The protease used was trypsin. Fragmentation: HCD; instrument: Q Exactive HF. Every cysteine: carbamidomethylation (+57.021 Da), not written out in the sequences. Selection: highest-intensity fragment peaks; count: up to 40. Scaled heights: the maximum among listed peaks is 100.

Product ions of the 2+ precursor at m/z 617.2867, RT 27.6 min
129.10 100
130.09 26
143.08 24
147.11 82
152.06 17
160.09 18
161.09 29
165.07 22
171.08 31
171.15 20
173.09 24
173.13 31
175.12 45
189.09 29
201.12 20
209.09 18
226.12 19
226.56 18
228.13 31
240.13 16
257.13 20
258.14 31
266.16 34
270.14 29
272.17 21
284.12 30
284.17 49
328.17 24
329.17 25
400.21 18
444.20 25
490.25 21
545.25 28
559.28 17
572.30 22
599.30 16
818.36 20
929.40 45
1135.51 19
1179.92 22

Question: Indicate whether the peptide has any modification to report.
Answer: No, none to report.

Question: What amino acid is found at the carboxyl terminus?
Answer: K (lysine).

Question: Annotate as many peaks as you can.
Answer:
y1	147.11
y2	284.17
y3	444.20
y4	545.25
y6	818.36
b2	189.09
y1-H2O	129.10
y1-NH3	130.09
y2-H2O	266.16
y7-NH3	929.40
b2-H2O	171.08
b3-H2O	270.14
a2	161.09

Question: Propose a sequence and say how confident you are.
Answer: STVQCLTCHK (0.99)